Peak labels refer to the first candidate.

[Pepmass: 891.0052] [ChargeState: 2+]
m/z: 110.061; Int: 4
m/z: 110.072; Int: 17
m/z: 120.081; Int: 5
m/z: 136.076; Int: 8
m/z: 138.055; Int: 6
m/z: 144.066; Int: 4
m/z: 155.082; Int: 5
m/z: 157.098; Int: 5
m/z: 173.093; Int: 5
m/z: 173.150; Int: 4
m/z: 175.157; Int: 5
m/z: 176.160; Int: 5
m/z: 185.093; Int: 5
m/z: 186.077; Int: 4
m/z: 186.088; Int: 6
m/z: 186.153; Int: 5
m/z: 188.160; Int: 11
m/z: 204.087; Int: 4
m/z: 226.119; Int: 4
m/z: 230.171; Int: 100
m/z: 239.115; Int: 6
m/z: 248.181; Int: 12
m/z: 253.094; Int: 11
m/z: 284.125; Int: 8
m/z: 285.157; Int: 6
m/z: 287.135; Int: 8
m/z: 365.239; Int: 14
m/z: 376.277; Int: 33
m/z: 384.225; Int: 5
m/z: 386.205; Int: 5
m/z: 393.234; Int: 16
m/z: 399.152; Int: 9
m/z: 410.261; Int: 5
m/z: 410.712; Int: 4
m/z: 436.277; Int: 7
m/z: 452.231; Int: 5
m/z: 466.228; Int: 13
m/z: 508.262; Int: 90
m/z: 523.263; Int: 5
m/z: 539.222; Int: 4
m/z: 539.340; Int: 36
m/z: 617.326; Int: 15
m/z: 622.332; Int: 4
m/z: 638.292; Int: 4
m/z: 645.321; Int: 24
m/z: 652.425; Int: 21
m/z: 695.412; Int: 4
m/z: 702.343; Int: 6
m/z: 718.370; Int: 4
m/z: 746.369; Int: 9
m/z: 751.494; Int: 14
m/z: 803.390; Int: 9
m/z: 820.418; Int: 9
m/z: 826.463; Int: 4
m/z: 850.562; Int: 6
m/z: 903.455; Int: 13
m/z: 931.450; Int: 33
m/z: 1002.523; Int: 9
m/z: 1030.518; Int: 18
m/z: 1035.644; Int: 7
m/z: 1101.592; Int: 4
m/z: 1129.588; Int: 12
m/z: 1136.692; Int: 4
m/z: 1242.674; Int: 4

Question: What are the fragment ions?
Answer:
376.277  y1
539.340  y2
652.425  y3
751.494  y4
850.562  y5
1035.644  y7
1136.692  y8
393.234  b1
508.262  b2
645.321  b3
746.369  b4
803.390  b5
931.450  b6
466.228  b6^2
1030.518  b7
1129.588  b8
1242.674  b9
365.239  a1
617.326  a3
718.370  a4
903.455  a6
1002.523  a7
1101.592  a8
186.088  int. GQ
239.115  int. HT
253.094  int. N(deam)H
285.157  int. GQV
287.135  int. TGQ
384.225  int. GQVV
386.205  int. TGQV
110.072  Imm-H
136.076  Imm-Y
230.171  cleaved tag

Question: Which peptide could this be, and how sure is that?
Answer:
* (tmt)-YN(deam)HTGQVVIYK(tmt) - 99%

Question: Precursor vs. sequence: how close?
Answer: Against the calculated m/z of 891.0035, the error is +1.9 ppm.